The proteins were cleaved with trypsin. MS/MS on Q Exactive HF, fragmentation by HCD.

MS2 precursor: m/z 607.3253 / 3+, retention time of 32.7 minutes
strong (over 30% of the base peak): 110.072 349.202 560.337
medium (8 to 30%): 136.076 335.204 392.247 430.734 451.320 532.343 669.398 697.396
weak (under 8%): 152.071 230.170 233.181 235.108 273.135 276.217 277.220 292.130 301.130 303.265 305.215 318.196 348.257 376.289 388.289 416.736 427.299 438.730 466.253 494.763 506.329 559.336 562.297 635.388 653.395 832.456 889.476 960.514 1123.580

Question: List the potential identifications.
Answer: (tmtpro)-SPAHYAGYW(diox)K(tmtpro) (0.90)

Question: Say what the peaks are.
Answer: H immonium = 110.072; Y immonium = 136.076; int(YA) = 235.108; int(HY-CO) = 273.135; int(YAG) = 292.130; int(HY) = 301.130; cleaved tag = 305.215; b4++ = 349.202; b1 = 392.247; y3++ = 416.736; b5++ = 430.734; y1 = 451.320; b6++ = 466.253; b7++ = 494.763; a3 = 532.343; b3 = 560.337; y6++ = 562.297; y2 = 669.398; b4 = 697.396; y3 = 832.456; y4 = 889.476; y5 = 960.514; y6 = 1123.580

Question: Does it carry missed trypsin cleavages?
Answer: There are none.

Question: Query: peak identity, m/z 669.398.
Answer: m/z 669.398 represents y2, namely the last 2 residues (WK), charge 1+.

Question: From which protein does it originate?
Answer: Enoyl-CoA delta isomerase 1, mitochondrial (ECI1, P42126), residues 117 to 126.

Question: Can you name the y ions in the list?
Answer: y1, y2, y3, y4, y5 and y6.